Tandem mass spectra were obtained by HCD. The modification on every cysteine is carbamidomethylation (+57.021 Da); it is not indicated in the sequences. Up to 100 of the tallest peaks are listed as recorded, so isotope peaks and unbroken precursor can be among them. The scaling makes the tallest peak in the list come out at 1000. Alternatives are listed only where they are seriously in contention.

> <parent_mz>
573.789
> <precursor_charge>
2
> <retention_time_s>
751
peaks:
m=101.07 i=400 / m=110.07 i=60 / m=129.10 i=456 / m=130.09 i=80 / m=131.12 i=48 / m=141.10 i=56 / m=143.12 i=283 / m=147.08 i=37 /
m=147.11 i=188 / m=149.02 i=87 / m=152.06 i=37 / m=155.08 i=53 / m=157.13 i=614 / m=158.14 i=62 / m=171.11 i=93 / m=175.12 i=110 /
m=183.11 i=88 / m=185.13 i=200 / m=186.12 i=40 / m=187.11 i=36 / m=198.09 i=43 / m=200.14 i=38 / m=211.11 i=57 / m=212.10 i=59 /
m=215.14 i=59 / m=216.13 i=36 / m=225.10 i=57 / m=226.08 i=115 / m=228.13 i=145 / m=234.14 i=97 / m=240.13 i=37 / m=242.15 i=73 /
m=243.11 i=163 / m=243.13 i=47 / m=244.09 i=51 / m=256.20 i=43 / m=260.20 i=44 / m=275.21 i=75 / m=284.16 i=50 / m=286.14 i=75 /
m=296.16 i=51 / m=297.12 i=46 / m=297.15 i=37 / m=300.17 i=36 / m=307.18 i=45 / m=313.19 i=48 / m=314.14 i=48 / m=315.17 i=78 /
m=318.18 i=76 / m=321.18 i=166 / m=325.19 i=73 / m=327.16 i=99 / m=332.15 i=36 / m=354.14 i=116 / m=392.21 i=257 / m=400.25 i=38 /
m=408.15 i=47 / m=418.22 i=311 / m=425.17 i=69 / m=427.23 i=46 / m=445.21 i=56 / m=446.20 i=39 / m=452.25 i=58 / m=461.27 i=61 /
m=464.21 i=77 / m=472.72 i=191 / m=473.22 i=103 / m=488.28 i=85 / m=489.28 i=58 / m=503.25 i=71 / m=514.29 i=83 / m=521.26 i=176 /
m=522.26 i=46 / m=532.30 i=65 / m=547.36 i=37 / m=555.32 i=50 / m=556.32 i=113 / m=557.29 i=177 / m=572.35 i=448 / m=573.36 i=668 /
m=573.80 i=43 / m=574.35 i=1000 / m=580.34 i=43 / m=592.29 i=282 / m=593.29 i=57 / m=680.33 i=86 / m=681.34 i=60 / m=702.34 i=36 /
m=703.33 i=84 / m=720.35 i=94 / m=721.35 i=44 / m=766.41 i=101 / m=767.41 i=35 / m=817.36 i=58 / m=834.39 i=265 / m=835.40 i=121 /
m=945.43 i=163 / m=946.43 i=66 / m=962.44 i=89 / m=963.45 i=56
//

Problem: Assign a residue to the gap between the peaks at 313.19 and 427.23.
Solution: The gap amounts to 114.04; the matching residue is asparagine (N) at residue mass 114.04.

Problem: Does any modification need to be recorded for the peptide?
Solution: No, none to report.

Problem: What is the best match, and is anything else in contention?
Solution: ALQNQAEASSK, probability 0.99

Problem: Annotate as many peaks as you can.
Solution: 101.07 immonium Q; 129.10 y1-18; 130.09 y1-17; 147.11 y1; 157.13 a2; 158.14 a2 M+1; 185.13 b2; 216.13 y2-18; 234.14 y2; 296.16 b3-17; 313.19 b3; 314.14 int. NQA; 321.18 y3; 392.21 y4; 427.23 b4; 472.72 y9-18(2+); 473.22 y9-18(2+) M+1; 503.25 y5-18; 521.26 y5; 522.26 y5 M+1; 592.29 y6; 593.29 y6 M+1; 702.34 y7-18; 720.35 y7; 721.35 y7 M+1; 817.36 y8-17; 834.39 y8; 835.40 y8 M+1; 945.43 y9-17; 946.43 y9-17 M+1; 962.44 y9; 963.45 y9 M+1

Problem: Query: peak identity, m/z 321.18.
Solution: The identity of the m/z 321.18 peak is y3: the last 3 residues (SSK), charge 1+.

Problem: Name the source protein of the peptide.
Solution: Heat shock protein 75 kDa, mitochondrial (TRAP1, Q12931), residues 186 to 196.

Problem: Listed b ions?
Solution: b2, b3 and b4.

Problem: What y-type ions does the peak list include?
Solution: y1, y2, y3, y4, y5, y6, y7, y8 and y9.